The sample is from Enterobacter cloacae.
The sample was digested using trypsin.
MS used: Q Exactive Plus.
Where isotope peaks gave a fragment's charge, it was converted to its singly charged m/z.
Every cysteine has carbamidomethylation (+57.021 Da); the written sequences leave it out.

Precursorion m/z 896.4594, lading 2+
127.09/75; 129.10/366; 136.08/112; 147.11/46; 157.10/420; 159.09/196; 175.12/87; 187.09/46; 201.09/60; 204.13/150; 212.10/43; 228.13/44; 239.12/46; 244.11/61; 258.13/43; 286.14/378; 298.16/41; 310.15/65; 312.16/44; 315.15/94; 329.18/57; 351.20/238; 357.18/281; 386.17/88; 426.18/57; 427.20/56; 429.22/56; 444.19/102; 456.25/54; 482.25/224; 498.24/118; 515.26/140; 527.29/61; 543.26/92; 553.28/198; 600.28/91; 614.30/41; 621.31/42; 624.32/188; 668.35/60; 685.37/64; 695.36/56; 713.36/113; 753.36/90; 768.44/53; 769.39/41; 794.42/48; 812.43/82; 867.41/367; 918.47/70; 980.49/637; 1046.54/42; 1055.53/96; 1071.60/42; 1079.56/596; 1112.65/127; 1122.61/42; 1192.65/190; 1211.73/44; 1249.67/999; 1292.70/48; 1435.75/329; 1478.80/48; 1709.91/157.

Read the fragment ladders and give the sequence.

Precursor m/z = 896.4594, charge = 2+, neutral mass = 1790.904 Da.

Series: y; read from: C-terminus; start: water plus a proton (19.018):
y1 147.11: +128.09 = K
y2 204.13: +57.02 = G
y3 351.20: +147.07 = F
y4 482.25: +131.05 = M
y5 553.28: +71.03 = A
y6 624.32: +71.04 = A
y7 753.36: +129.04 = E
y8 867.41: +114.05 = N
y9 980.49: +113.08 = L/I
y10 1079.56: +99.07 = V
y11 1192.65: +113.09 = L/I
y12 1249.67: +57.02 = G
y13 1435.75: +186.08 = W
Remainder from the last y ion to MH+: 356.16 = a gap of unknown composition

b-ion series, N-terminus onward, starting at 1.007 (a proton):
b(n) 157.10: +156.09 = possibly R, or G + V (order not shown)
b(n) 286.14: +129.04 = E
b(n) 357.18: +71.04 = A
b(n) 543.26: +186.08 = W
b(n) 600.28: +57.02 = G
b(n) 713.36: +113.08 = L/I
b(n) 812.43: +99.07 = V

Putting the steps together: [gap 156.09]EAWGLVLNEAAMFGK. This is not a full sequence. Leu and Ile weigh the same, so both are written L.

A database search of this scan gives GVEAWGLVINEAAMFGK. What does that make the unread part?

156.09: GV, 156.090 by calculation
Peptide mass: 1790.903 Da (calculated).

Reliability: firm
Interpreted peaks: 129.10 [a2], 147.11 [y1], 157.10 [b2], 159.09 [imm(W)], 201.09 [int(EA)], 204.13 [y2], 228.13 [int(IN)], 244.11 [int(WG)], 258.13 [int(AW)], 286.14 [b3], 315.15 [int(AWG)], 329.18 [a4], 351.20 [y3], 357.18 [b4], 386.17 [int(NEAA)], 444.19 [int(EAWG)], 456.25 [int(VINE)], 482.25 [y4], 515.26 [a5], 543.26 [b5], 553.28 [y5], 600.28 [b6], 624.32 [y6], 685.37 [a7], 695.36 [b7-H2O], 713.36 [b7], 753.36 [y7], 794.42 [b8-H2O], 812.43 [b8], 867.41 [y8], 980.49 [y9], 1079.56 [y10], 1192.65 [y11], 1249.67 [y12], 1435.75 [y13]